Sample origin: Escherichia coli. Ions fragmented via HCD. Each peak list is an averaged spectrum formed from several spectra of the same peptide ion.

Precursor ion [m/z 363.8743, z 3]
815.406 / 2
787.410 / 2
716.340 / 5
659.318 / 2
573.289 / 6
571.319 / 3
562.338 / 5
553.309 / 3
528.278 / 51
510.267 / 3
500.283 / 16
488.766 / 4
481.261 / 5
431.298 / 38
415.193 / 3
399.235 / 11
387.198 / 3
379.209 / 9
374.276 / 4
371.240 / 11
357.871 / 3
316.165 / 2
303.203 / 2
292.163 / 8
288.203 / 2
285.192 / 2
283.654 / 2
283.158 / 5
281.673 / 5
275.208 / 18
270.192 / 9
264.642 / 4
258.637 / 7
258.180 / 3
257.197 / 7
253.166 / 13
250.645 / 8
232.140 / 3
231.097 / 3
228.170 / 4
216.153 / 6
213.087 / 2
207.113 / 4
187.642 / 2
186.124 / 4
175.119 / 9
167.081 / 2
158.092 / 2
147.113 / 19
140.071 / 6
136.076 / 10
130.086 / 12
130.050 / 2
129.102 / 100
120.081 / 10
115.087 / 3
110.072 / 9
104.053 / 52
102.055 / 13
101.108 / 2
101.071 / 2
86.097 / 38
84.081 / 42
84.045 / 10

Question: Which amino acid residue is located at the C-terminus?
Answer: Lysine, i.e. K.

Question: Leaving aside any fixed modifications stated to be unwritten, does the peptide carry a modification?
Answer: Negative.

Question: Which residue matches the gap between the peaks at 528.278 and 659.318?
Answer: Here the gap is 131.040, a match for methionine (M) with its residue mass of 131.040.

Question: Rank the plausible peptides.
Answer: LREEMGVKK
Probability: 99%

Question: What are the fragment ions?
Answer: 84.045 (E-18 immonium); 84.081 (K-17 immonium); 86.097 (L/I immonium); 101.108 (K immonium); 102.055 (E immonium); 104.053 (M immonium); 129.102 (y1-18); 130.086 (y1-17); 147.113 (y1); 187.642 (y3^2); 216.153 (y4^2); 228.170 (internal-VK); 253.166 (b2-17); 257.197 (y2-18); 258.180 (y2-17); 264.642 (b4^2); 270.192 (b2); 275.208 (y2); 281.673 (y5^2); 285.192 (internal-GVK); 357.871 (prec-18^3); 371.240 (a3); 374.276 (y3); 399.235 (b3); 415.193 (internal-REE); 431.298 (y4); 488.766 (y8^2); 500.283 (a4); 510.267 (b4-18); 528.278 (b4); 562.338 (y5); 659.318 (b5); 716.340 (b6); 787.410 (a7); 815.406 (b7)

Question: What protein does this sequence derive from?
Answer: Isocitrate dehydrogenase [NADP] (icd, P08200), residues 179 to 187.

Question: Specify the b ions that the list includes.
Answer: b2, b3, b4, b5, b6 and b7.

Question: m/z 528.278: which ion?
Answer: The peak at m/z 528.278 comes from b4, that is, the first 4 residues (LREE), charge 1+.